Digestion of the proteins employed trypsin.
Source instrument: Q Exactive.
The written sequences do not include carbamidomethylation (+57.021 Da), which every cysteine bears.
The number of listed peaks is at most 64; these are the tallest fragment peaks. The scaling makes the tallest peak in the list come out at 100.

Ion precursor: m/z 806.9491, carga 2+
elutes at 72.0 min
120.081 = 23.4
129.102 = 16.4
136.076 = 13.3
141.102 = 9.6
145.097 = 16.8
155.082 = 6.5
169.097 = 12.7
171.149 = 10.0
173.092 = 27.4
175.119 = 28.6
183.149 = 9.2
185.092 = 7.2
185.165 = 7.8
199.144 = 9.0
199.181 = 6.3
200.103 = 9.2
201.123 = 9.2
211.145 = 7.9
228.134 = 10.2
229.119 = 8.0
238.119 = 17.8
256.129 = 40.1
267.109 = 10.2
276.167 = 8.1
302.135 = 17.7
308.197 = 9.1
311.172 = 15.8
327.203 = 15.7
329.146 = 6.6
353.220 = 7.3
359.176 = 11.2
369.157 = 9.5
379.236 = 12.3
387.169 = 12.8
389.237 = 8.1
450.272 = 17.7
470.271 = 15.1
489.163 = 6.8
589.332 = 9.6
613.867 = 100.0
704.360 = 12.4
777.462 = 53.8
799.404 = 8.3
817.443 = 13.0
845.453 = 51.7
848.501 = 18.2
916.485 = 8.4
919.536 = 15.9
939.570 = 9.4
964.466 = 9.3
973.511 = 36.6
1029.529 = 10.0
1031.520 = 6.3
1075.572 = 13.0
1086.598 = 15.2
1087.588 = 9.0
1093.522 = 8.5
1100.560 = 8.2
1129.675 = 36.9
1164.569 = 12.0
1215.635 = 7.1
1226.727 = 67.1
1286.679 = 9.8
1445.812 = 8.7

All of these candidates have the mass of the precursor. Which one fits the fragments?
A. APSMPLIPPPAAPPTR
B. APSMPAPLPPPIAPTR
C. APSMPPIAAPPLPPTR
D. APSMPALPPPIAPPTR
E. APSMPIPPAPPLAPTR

Result: C, APSMPPIAAPPLPPTR. Number of matched b and y ions: 9 for A, 9 for B, 12 for C, 10 for D and 9 for E.

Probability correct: 99%
Annotation: 175.119 y1 +R | 276.167 y2 +T | 470.271 y4 +PP | 777.462 y7 +PPL | 848.501 y8 +A | 919.536 y9 +A | 1129.675 y11 +PI | 1226.727 y12 +P | 613.867 y12²⁺ | 169.097 b2 +AP | 256.129 b3 +S | 387.169 b4 +M | 238.119 b3-H2O | 369.157 b4-H2O | 141.102 a2 | 228.134 a3 | 359.176 a4 | 183.149 int PI-CO | 185.092 int PS | 211.145 int PI | 308.197 int PPI | 353.220 int PIAA | 379.236 int PPIA | 450.272 int PPIAA